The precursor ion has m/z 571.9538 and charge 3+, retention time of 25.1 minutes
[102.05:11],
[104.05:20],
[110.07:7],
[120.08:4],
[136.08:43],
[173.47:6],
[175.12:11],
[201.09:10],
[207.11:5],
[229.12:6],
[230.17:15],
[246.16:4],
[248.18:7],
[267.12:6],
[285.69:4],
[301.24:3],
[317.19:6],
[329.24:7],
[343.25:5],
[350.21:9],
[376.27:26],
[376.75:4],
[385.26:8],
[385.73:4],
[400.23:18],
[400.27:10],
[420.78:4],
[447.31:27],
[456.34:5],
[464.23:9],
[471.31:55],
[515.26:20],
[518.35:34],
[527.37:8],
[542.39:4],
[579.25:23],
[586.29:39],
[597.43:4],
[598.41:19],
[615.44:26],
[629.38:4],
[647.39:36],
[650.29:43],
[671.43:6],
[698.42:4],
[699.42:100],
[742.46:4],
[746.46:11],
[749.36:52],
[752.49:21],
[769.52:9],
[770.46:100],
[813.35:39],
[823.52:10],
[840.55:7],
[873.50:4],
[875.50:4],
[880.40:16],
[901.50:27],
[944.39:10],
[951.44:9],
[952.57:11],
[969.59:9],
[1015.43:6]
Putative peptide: [+229.1629]-VAAVEAMYADM[+15.9949]AAR
Confidence: 99%
Modifications: a TMT 6/10/11-plex tag on the N-terminus and oxidation on M11 | Elemental formula: C70[13C]4H121N18[15N]O23S2 | Calculated monoisotopic mass: 1712.8429 Da | Error: -1.9 ppm | Matched intensity: 67% | Protein: 60S ribosomal protein L20 (CTHT_0056900, G0SCE2) | Measured neutral mass: 1712.840 Da | Order not shown by the fragments: V4-E5
What each peak is: y1 = 175.12 | y2 = 246.16 | y3 = 317.19 | y4 = 464.23 | y5 = 579.25 | y6 = 650.29 | y7 = 813.35 | y8 = 944.39 | y9 = 1015.43 | b1 = 329.24 | b2 = 400.27 | b3 = 471.31 | b5 = 699.42 | b6 = 770.46 | b7 = 901.50 | y4-CH4SO = 400.23 | y5-CH4SO = 515.26 | y6-CH4SO = 586.29 | y7-CH4SO = 749.36 | y8-CH4SO = 880.40 | y9-CH4SO = 951.44 | a1 = 301.24 | a5 = 671.43 | a6 = 742.46 | a7 = 873.50 | internal EA = 201.09 | internal VE = 229.12 | imm(E) = 102.05 | imm(M) = 104.05 | imm(Y) = 136.08 | tag ion = 230.17

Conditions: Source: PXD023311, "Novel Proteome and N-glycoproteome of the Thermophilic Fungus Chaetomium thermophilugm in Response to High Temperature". The sample originates from Thermochaetoides thermophila. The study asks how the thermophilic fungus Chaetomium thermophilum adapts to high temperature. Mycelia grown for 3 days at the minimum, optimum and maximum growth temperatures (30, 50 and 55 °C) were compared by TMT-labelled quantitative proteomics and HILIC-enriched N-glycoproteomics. Sample conditions: strain: CGMCC 3.17990; material: mycelium; medium: CCM medium; time: 3 days growth; temperature: 30, 50 and 55 °C mixed in one TMT set; fraction: 18. The enzyme used for digestion was trypsin. Spectra were recorded on Q Exactive Plus using HCD fragmentation.